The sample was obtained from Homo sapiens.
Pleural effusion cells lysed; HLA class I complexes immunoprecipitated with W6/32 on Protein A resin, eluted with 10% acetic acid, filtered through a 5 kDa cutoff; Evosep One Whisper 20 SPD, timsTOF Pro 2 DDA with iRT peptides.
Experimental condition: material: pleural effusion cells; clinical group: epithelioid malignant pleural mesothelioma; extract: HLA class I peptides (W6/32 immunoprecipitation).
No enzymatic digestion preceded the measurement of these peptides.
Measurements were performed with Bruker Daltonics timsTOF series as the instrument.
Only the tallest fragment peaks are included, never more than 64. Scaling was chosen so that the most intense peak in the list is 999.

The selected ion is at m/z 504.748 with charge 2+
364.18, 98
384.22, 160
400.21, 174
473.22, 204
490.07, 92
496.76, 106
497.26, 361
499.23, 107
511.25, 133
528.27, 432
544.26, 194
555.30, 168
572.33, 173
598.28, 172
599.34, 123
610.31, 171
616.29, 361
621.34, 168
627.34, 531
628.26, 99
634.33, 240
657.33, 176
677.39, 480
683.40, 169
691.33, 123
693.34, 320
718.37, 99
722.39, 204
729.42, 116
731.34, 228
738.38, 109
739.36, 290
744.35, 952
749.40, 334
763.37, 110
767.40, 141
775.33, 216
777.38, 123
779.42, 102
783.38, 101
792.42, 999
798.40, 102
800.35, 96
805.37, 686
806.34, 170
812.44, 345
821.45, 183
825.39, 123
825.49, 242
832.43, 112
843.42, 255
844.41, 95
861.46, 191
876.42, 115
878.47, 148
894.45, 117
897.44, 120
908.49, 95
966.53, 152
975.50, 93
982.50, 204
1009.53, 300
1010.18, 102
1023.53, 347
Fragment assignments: y6 (677.39); y7 (792.42); b6 (616.29); b7 (744.35); b8 (843.42); b6-H2O (598.28); internal DGKV (400.21); b8 13C (844.41)
Candidate: SEDGKVQVF (99%)
Elemental formula: C44H69N11O16; Theoretical neutral mass: 1007.4924 Da; Backbone bonds with an ion: 5 of 8; Source protein: Vacuolar protein sorting-associated protein 41 homolog (VPS41, P49754); Taxon: Homo sapiens; Residues whose order the peaks leave open: S1-E2, G4-V6